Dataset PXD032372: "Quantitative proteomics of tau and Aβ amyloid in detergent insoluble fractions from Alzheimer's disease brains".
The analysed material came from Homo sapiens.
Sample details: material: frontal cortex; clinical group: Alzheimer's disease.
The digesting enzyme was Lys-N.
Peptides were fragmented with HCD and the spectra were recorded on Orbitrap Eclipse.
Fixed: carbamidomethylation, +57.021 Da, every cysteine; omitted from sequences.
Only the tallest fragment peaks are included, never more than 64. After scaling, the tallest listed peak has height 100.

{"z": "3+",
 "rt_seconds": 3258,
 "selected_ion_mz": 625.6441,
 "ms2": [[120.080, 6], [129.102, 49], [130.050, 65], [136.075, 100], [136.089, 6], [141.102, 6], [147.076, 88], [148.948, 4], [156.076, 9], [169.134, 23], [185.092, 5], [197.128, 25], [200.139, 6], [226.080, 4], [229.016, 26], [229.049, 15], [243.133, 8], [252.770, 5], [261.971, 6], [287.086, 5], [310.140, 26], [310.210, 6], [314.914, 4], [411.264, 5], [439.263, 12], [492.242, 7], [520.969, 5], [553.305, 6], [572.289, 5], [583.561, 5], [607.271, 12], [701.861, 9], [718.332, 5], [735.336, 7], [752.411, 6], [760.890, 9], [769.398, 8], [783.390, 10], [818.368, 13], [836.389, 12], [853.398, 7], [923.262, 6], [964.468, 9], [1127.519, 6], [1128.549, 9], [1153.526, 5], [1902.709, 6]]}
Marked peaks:
- y1+ +Q, 147.076
- y2+ +Y, 310.140
- b2+ +KA, 200.139
- b4+ +YE, 492.242
- b5+ +D, 607.271
- b6+ +Q, 735.336
- b7+ +T, 836.389
- b8+ +K, 964.468
- b12++, 701.861
- b13++ +Y, 783.390
- y1-NH3+, 130.050
- b7-H2O+, 818.368
- b10-NH3++, 572.289
- internal PV-CO, 169.134
- internal PV, 197.128
- internal LE, 243.133
- internal PVL, 310.210
- imm(Y), 136.075
Top hit: KAYEDQTKPVLEYYQ
Est. probability: 99%
PTMs: none | Molecular formula: C86H127N19O28 | Monoisotopic mass: 1873.9098 Da | Precursor mass error: +0.4 ppm | Intensity explained: 63% | Bonds covered: 9 of 14 | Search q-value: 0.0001 | Organism: Homo sapiens | Observed mass: 1873.910 Da | Residues whose order the peaks leave open: K1-A2, Y3-E4, P9-E12